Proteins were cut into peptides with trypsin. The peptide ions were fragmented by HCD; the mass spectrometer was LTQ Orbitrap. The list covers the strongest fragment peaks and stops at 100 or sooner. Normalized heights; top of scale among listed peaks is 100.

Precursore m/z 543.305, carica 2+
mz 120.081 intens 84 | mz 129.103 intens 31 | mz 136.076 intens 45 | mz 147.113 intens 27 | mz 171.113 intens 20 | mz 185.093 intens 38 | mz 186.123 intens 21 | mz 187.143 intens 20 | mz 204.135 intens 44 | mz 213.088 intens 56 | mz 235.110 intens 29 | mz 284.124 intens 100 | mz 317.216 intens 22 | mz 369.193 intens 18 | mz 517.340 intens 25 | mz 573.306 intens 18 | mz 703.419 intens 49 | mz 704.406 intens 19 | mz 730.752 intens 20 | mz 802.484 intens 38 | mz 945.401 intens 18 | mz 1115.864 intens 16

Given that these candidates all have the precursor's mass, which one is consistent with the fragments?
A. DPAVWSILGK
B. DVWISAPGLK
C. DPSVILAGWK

The answer is DPAVWSILGK, option A. Ion types: b and y; matched: 8 for A, 2 for B and 2 for C.

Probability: 0.99
Peak labels:
284.124: b3
213.088: b2
703.419: y6
204.135: y2
185.093: a2
802.484: y7
129.103: y1-H2O
147.113: y1
517.340: y5
317.216: y3
186.123: y2-H2O
171.113: internal AV